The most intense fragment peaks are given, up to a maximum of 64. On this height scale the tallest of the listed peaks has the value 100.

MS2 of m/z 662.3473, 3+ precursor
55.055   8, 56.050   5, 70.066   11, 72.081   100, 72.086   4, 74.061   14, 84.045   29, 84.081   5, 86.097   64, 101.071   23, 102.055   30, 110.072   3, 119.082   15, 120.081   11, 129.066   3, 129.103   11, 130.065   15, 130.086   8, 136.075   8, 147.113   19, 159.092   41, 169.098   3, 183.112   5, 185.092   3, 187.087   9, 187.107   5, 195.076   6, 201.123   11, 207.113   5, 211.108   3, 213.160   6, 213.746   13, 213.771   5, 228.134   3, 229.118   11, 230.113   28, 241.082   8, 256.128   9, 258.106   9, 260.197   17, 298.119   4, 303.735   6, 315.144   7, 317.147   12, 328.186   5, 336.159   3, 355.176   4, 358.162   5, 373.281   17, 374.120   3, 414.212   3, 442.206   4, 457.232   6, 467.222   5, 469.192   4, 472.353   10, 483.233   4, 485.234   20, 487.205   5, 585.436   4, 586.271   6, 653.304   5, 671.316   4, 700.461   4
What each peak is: 147.113 -> y1 +K, 74.061 -> y1²⁺, 260.197 -> y2 +L, 373.281 -> y3 +I, 472.353 -> y4 +V, 585.436 -> y5 +I, 700.461 -> y6 +D, 230.113 -> b2 +TQ, 317.147 -> b3 +S, 485.234 -> b5 +PA, 671.316 -> b6 +W, 129.103 -> y1-H2O, 130.086 -> y1-NH3, 467.222 -> b5-H2O, 653.304 -> b6-H2O, 169.098 -> internal-PA, 185.092 -> internal-SP, 201.123 -> internal-EV-CO, 211.108 -> internal-EV-H2O, 213.160 -> internal-IV, 229.118 -> internal-EV, 256.128 -> internal-SPA, 315.144 -> internal-WQ, 328.186 -> internal-DIV, 355.176 -> internal-PAW, 358.162 -> internal-EVE, 374.120 -> internal-EED, 442.206 -> internal-SPAW, 457.232 -> internal-EDIV, 483.233 -> internal-PAWQ, 487.205 -> internal-EVEE, 70.066 -> imm(P), 72.081 -> imm(V), 84.045 -> imm(E-H2O), 84.081 -> imm(K-NH3), 86.097 -> imm(L/I), 101.071 -> imm(Q), 102.055 -> imm(E), 159.092 -> imm(W)
Sequence: TQSPAWQEVEEDIVILK, 0.99
Theoretical neutral mass: 1984.0153 Da | From protein: Phosphoenolpyruvate carboxylase (ppcA, A0ABM9MYX5) | Protein positions: 439-455 | Protein's organism: Fructobacillus tropaeoli

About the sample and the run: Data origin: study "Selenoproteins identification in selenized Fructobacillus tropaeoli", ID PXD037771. Sampled organism(s): Fructobacillus tropaeoli. The sample: strain: CRL 2034; material: cell-free extract; medium: MRSf; time: 24 h growth; extract: size-exclusion chromatography selenium peak fraction, trypsin digest. enzyme=trypsin. Instrument and fragmentation method: Q Exactive HF, HCD.